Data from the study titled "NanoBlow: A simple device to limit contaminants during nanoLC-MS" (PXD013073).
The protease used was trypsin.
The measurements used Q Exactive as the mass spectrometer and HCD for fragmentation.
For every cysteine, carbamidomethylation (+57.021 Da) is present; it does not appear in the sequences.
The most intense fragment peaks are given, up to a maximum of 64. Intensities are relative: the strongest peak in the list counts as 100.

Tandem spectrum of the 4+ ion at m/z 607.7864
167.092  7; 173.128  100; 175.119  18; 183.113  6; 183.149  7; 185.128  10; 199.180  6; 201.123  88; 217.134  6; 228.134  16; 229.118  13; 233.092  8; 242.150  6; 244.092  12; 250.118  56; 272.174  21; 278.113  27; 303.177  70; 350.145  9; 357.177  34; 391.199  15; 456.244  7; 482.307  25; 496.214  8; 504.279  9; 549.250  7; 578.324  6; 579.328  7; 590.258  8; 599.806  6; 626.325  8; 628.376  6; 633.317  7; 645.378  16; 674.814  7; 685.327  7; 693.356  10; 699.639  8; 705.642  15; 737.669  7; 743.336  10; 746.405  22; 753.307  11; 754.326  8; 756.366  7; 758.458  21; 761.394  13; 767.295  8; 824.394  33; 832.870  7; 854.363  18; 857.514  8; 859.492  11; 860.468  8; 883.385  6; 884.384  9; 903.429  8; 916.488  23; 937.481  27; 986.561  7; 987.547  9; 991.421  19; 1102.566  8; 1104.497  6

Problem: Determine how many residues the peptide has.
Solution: It contains 21 residues.

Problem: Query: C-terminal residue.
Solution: Residue: arginine (R).

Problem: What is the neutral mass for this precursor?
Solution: M = (m/z − 1.00728) × 4 = 2427.116 Da.

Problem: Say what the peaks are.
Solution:
175.119 → y1
303.177 → y2
590.258 → y5
753.307 → y6
854.363 → y7
991.421 → y8
496.214 → y8^2
1104.497 → y9
674.814 → y11^2
832.870 → y14^2
883.385 → y15^2
705.642 → y18^3
743.336 → y19^3
201.123 → b2
183.113 → b2-H2O
173.128 → a2
350.145 → internal PDH

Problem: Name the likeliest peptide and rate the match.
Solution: SLLPDHTSDNPFLHTYGDDQR - 99%
Looks chimeric with: NYIMDFQVGK (2+, m/z 607.80): b2 278.113, b3 391.199, y6 693.356, y7 824.394, y8 937.481